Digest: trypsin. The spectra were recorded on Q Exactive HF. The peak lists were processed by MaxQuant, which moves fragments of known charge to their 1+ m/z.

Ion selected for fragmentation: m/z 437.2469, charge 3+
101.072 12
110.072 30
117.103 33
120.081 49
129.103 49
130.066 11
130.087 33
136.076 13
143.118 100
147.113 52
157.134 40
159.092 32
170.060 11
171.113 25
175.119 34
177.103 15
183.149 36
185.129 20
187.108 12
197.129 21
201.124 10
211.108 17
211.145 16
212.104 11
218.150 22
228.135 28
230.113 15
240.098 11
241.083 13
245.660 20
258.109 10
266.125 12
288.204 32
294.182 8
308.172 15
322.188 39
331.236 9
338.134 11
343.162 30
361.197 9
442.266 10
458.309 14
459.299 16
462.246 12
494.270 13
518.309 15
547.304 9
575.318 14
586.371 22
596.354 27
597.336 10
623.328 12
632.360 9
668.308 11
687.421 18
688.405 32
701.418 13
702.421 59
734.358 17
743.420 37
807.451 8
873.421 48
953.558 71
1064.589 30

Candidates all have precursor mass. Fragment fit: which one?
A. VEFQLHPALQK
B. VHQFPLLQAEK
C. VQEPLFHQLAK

Answer: C
In terms of matched b and y ions, the counts are 2 for A, 2 for B and 8 for C.

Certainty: high, 99%
Matched peaks: 147.113: y1; 218.150: y2; 331.236: y3; 459.299: y4; 596.354: y5; 743.420: y6; 953.558: y8; 228.135: b2; 129.103: y1-H2O; 130.087: y1-NH3; 201.124: y2-NH3; 442.266: y4-NH3; 1064.589: y9-H2O; 211.108: b2-NH3; 623.328: internal-PLFHQ; 101.072: Q immonium; 110.072: H immonium; 120.081: F immonium